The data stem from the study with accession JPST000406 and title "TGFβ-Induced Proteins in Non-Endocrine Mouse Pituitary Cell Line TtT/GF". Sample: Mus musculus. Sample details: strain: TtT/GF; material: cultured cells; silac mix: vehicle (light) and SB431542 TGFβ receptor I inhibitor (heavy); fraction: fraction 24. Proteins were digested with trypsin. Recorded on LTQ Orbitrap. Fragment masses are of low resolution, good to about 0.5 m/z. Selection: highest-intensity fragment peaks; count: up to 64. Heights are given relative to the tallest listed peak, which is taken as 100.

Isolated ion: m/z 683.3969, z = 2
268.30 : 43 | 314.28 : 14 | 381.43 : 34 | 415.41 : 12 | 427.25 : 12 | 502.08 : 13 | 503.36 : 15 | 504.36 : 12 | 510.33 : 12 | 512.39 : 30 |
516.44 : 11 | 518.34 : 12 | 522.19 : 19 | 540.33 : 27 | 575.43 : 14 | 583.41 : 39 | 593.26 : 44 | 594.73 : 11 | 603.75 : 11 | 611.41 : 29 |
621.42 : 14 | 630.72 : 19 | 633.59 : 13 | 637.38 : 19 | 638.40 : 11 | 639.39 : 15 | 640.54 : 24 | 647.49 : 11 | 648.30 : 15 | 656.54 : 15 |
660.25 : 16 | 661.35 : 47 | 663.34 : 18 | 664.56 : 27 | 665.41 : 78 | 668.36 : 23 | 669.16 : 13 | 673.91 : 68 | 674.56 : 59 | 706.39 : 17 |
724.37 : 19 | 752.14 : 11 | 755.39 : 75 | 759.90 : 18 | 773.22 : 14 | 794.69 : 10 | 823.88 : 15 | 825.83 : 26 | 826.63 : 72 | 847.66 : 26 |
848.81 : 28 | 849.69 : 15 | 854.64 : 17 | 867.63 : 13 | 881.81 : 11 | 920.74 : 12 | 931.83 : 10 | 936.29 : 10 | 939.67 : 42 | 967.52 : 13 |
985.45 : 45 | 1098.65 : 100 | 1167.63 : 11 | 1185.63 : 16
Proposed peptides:
1) TVLLLADQMISR(+6) | firm
Mods: a heavy SILAC label on R12 | Monoisotopic mass: 1364.7793 Da | Error: -0.0 ppm | Share of listed intensity explained: 45% | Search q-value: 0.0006
Annotated peaks:
b10	1098.65
y6	755.39
y7	826.63
prec-H2O^2+	673.91
b9	985.45
y2	268.30
y8	939.67
y10^2+	583.41
y3	381.43
y4	512.39
b6	611.41
b5	540.33
y5	640.54
b8	854.64
b11	1185.63
b3	314.28
b9-H2O	967.52
b4	427.25
b11-H2O	1167.63